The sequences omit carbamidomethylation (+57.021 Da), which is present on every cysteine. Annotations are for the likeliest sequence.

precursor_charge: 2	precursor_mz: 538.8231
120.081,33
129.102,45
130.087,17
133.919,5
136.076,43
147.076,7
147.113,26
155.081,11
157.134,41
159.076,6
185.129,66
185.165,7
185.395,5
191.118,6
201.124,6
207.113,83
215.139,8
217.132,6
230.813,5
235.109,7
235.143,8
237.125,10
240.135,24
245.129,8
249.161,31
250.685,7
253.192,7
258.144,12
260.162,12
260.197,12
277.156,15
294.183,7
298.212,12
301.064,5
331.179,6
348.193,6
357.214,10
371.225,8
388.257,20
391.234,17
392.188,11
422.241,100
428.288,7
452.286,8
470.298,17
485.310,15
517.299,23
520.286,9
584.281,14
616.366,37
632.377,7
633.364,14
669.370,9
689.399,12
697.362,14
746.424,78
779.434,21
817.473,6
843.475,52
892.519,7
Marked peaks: y1 +Q (147.076) | y2 +L (260.162) | y3 +K (388.257) | y4 +E (517.299) | y5 +V (616.366) | y6 +Y (779.434) | y7 +L (892.519) | b2 +LA (185.129) | b3 +L (298.212) | b7 (817.473) | y3-NH3 (371.225) | a2 (157.134) | int. ALY (348.193) | int. VEK (357.214) | int. VEKL (470.298) | imm Y (136.076)
ID: LALYVEKLQ
Match confidence: almost certain
Monoisotopic mass: 1075.6277 Da; Precursor error: +3.6 ppm; Matched intensity: 30%; Bond coverage: 7 of 8; Stretches of unproven order: L1-A2

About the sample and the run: Sample conditions: organism: Plasmodium falciparum; strain: NF54; extract: streptavidin pull-down of biotinylated proteins; method: nanoLC-MS/MS Orbitrap Exploris 480 DDA positive mode. Proteins were proteolysed with trypsin. MS2 fragmentation method: HCD.